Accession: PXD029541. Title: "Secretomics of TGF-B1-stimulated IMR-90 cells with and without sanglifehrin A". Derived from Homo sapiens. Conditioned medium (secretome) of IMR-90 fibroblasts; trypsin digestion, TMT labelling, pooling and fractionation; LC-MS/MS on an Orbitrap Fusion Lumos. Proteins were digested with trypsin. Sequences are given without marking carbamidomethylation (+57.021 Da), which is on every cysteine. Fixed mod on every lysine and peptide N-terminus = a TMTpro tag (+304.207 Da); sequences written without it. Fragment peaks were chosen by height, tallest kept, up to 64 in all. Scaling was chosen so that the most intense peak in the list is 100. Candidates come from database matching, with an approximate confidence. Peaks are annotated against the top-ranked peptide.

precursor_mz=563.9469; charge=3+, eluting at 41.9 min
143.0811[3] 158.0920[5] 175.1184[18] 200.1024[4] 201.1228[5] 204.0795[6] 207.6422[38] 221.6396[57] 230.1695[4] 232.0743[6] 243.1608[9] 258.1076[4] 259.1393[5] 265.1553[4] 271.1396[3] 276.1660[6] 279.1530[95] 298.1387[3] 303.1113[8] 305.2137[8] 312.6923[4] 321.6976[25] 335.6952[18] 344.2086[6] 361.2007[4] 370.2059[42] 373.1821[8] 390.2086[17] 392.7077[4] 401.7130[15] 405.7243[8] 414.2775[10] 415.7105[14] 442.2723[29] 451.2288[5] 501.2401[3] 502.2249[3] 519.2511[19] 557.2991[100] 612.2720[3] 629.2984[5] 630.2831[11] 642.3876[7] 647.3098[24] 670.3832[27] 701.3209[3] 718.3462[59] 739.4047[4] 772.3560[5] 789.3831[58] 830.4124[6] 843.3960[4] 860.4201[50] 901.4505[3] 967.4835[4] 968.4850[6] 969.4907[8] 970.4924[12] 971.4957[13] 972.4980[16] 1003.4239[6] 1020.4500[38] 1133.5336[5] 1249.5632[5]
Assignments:
ion	m/z
y1	175.1184
y2	276.1660
y3	390.2086
y4	519.2511
y5	647.3098
y6	718.3462
y7	789.3831
y8	860.4201
y9	1020.4500
y10	1133.5336
b1	442.2723
b1²⁺	221.6396
b2	557.2991
b2²⁺	279.1530
b3	670.3832
b3²⁺	335.6952
b4	830.4124
b4²⁺	415.7105
b5	901.4505
b5²⁺	451.2288
y1-NH3	158.0920
y2-NH3	259.1393
y3-NH3	373.1821
y4-H2O	501.2401
y4-NH3	502.2249
y5-H2O	629.2984
y5-NH3	630.2831
y6-NH3	701.3209
y7-NH3	772.3560
y8-NH3	843.3960
y9-NH3	1003.4239
a1	414.2775
a3	642.3876
internal AA	143.0811
internal AQ	200.1024
internal CA-CO	204.0795
internal CA	232.0743
internal QE	258.1076
internal AAQ	271.1396
internal CAA	303.1113
tag ion	305.2137
Candidate: HDLCAAAQENTR (99%)
Modifications: only the fixed ones | Chemical formula: C62[13C]7H113N21[15N]2O24S | Calculated mass: 1688.8225 Da | Precursor mass error: -2.1 ppm | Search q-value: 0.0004 | From protein: Stanniocalcin-2 (STC2, O76061) | Position in protein: 143-154 | Measured neutral mass: 1688.819 Da | Order not shown by the fragments: none